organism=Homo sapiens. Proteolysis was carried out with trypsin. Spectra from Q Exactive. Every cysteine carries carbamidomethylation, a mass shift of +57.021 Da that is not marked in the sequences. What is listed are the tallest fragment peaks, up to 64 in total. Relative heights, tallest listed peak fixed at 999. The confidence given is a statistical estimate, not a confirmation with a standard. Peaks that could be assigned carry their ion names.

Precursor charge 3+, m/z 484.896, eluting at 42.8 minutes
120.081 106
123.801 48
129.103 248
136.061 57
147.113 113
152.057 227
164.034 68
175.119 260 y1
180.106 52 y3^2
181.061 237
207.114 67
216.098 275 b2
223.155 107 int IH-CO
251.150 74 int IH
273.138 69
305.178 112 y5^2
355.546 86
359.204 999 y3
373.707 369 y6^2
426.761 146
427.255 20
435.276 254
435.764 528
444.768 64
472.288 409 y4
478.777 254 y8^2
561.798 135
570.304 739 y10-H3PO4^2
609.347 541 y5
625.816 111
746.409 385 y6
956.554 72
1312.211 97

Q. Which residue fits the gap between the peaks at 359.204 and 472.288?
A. The spacing comes out at 113.084. That corresponds to leucine or isoleucine (L/I), residue mass 113.084.

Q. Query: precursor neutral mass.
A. Neutral mass: 1451.666 Da; formula: (m/z − 1.00728) × 3.

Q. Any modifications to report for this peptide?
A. Yes, namely phosphorylation on S4.

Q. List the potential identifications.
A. SQNS(+79.97)PIHHIPSR (confidence 99%)

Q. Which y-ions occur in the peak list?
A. y1, y3, y4, y5, y6 and y8.

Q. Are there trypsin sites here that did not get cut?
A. Missed sites: 0.